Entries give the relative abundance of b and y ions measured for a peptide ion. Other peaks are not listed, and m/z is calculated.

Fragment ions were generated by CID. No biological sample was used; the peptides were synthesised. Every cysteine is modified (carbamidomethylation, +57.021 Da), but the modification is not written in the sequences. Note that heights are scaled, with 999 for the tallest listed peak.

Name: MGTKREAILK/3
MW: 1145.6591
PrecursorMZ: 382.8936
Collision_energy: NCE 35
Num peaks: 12
130.602 30 y2(2+)
147.113 40 y1
189.069 10 b2
260.197 10 y2
352.181 80 b6(2+)
365.235 30 y6(2+)
429.282 40 y7(2+)
444.318 100 y4
479.806 120 y8(2+)
500.784 140 b9(2+)
508.317 999 y9(2+)
887.477 10 b8

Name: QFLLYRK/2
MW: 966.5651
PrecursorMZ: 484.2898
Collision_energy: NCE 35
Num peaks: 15
147.113 30 y1
276.134 110 b2
290.184 10 y4(2+)
303.214 60 y2
346.726 40 y5(2+)
389.218 110 b3
411.237 250 b6(2+)
420.261 50 y6(2+)
466.277 999 y3
502.302 40 b4
579.361 190 y4
665.366 10 b5
692.445 350 y5
821.467 100 b6
839.514 60 y6

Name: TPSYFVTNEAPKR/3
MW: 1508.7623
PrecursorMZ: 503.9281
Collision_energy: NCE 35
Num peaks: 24
175.119 20 y1
199.108 120 b2
200.637 20 y3(2+)
236.156 50 y4(2+)
286.140 10 b3
303.214 20 y2
357.698 30 y6(2+)
400.267 150 y3
408.222 110 y7(2+)
449.203 40 b4
457.756 120 y8(2+)
471.304 130 y4
531.291 330 y9(2+)
596.271 30 b5
600.346 40 y5
612.822 170 y10(2+)
656.338 999 y11(2+)
695.340 40 b6
704.865 120 y12(2+)
714.389 40 y6
815.437 50 y7
910.430 10 b8
914.505 20 y8
1039.473 10 b9

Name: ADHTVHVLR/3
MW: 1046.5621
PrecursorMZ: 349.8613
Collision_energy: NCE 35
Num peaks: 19
175.119 30 y1
187.071 70 b2
194.139 20 y3(2+)
262.669 140 y4(2+)
288.203 999 y2
312.203 60 y5(2+)
324.130 440 b3
331.156 360 b6(2+)
362.727 100 y6(2+)
380.690 70 b7(2+)
387.271 330 y3
425.178 20 b4
431.256 300 y7(2+)
437.233 20 b8(2+)
488.770 110 y8(2+)
524.246 60 b5
623.399 20 y5
661.305 20 b6
724.446 10 y6